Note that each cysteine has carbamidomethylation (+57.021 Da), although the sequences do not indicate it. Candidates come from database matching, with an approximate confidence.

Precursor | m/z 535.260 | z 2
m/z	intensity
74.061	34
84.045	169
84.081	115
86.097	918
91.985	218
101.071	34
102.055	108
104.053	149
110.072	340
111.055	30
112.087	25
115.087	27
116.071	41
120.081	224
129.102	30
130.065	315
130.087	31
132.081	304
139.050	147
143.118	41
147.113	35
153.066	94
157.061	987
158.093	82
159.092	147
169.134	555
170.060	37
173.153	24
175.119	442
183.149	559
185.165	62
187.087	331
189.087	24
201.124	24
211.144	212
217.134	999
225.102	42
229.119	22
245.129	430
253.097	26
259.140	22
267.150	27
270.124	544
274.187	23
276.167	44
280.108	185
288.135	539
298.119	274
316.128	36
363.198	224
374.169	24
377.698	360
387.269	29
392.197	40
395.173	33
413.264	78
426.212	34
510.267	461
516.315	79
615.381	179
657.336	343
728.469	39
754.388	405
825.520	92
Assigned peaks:
175.119  y1 +R
276.167  y2 +T
363.198  y3 +S
510.267  y4 +F
657.336  y5 +F
754.388  y6 +P
377.698  y6^2
316.128  b2 +EW
158.093  y1-NH3
259.140  y2-NH3
298.119  b2-H2O
395.173  b3-H2O
102.055  a1
288.135  a2
392.197  PFF internal
74.061  imm. T
84.045  imm. E-H2O
112.087  imm. R-NH3
120.081  imm. F
159.092  imm. W
ID: EWPFFSTR
Certainty: 99%
Monoisotopic mass: 1068.5029 Da
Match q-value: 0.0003
Protein match: Phosphoenolpyruvate carboxylase (ppc, A0AAW4BCB9)
Residues: 754-761
Species: Vibrio anguillarum
Precursor neutral mass: 1068.505 Da
Residues the ladder does not order: E1-W2
Likely co-fragmented peptide: LMPIVEIVR (2+), giving y2 274.187, y3 387.269, y4 516.315, y5 615.381, y6 728.469, y7 825.520

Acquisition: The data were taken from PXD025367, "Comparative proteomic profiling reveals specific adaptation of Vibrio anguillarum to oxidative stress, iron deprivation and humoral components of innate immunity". The sample is from Vibrio anguillarum. The peptides result from digestion with trypsin. Spectra from Q Exactive, fragmentation method HCD.